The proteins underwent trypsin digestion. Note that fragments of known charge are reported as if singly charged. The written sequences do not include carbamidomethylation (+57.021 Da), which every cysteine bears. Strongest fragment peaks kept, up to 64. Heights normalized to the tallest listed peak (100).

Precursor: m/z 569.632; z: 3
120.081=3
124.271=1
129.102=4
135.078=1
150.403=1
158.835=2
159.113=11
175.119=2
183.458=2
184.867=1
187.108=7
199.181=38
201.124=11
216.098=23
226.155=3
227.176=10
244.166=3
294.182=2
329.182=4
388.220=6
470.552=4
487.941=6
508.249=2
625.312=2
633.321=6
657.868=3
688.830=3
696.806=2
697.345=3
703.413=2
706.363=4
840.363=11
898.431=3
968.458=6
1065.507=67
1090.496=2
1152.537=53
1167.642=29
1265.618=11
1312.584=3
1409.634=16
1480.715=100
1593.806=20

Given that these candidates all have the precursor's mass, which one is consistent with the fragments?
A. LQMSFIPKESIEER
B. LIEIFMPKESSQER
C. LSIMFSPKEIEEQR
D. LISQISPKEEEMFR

Option D, LISQISPKEEEMFR. Matches among the b and y ions: 3 for A, 4 for B, 4 for C and 11 for D.

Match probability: 99%
Marked peaks: 1480.715 y12; 1065.507 y8; 1152.537 y9; 199.181 a2; 216.098 internal-SQ; 1593.806 y13; 840.363 y6; 201.124 internal-IS; 1265.618 y10; 227.176 b2; 633.321 y10²⁺; 968.458 y7; 329.182 internal-ISQ; 688.830 y11-NH3²⁺; 697.345 y11²⁺; 120.081 Imm-F; 226.155 internal-PK; 175.119 y1